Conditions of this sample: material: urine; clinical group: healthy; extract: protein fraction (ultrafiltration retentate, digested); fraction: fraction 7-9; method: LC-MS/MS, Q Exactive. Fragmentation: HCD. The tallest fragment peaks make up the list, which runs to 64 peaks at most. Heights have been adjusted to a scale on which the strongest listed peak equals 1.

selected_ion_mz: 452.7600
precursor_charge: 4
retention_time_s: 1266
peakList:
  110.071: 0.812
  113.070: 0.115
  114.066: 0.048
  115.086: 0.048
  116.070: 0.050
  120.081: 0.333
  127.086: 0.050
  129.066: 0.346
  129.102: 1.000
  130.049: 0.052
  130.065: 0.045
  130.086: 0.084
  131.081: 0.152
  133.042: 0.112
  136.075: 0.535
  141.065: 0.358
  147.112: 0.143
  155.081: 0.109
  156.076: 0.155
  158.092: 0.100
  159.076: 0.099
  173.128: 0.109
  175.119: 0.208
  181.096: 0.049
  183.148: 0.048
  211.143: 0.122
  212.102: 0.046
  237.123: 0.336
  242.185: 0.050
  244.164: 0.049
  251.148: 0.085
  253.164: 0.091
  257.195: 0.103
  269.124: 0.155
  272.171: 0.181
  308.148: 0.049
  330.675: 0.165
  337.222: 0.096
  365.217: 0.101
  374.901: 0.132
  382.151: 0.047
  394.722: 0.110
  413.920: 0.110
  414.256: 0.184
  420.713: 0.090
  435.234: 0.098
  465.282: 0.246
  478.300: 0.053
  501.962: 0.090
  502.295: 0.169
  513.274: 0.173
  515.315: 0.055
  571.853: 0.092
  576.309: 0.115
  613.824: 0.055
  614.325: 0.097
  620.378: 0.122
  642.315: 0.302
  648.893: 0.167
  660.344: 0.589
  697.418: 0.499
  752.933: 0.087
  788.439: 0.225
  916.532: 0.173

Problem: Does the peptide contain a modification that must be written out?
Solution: No, none.

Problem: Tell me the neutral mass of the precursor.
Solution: 1807.011 Da, obtained as 4 × (m/z − 1.00728).

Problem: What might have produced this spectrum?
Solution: GAGTQPGPLLKKPYQPR (prob. 0.99)

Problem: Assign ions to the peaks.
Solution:
* 129.066 = b2+
* 136.075 = immonium Y
* 158.092 = a3+
* 175.119 = y1+
* 269.124 = b4-H2O+
* 272.171 = y2+
* 330.675 = y5++
* 365.217 = int(PGPL)
* 394.722 = y6++
* 413.920 = y10+++
* 465.282 = y12+++
* 478.300 = int(PGPLL)
* 515.315 = y8++
* 571.853 = y9++
* 620.378 = y10++
* 648.893 = y11++
* 660.344 = y5+
* 697.418 = y12++
* 752.933 = y13-NH3++
* 788.439 = y6+
* 916.532 = y7+

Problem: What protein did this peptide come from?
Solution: Inter-alpha-trypsin inhibitor heavy chain H5 (ITIH5, Q86UX2), residues 654 to 670.

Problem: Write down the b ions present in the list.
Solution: b2.

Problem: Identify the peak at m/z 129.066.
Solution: That's b2+ at m/z 129.066, in other words the first 2 residues (GA), charge 1+.